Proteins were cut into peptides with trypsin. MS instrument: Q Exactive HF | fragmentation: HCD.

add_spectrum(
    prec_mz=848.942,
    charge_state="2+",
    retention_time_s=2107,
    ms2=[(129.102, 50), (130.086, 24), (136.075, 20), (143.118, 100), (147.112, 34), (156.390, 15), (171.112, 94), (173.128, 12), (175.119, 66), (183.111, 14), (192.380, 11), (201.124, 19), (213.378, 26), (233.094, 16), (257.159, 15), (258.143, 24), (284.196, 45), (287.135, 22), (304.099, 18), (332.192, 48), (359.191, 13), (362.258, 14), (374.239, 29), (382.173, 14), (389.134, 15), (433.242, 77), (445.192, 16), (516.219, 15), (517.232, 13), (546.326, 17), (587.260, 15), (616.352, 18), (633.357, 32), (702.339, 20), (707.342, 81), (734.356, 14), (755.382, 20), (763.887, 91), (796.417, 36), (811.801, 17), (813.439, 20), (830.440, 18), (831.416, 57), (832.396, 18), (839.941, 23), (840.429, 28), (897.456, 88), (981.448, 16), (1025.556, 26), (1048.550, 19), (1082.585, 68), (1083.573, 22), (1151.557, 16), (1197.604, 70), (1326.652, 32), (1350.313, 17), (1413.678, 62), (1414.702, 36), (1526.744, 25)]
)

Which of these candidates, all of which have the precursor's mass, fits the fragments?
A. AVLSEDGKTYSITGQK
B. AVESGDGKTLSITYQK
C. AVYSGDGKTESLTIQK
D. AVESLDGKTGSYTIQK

A
Compare the matched b and y ions: 18 for A, 4 for B, 4 for C and 9 for D.

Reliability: high, 99%
Identified fragments:
mz,ion
147.11,y1+
332.19,y3+
433.24,y4+
546.33,y5+
633.36,y6+
796.42,y7+
897.46,y8+
1025.56,y9+
1082.59,y10+
1197.60,y11+
1326.65,y12+
1413.68,y13+
707.34,y13++
1526.74,y14+
763.89,y14++
171.11,b2+
284.20,b3+
1151.56,b11+
129.10,y1-H2O+
130.09,y1-NH3+
257.16,y2-H2O+
258.14,y2-NH3+
755.38,y14-NH3++
143.12,a2+
839.94,prec-H2O++
840.43,prec-NH3++
173.13,internal-LS-CO
183.11,internal-LS-H2O
201.12,internal-LS
287.14,internal-TGQ
359.19,internal-SITG
445.19,internal-LSED
136.08,imm(Y)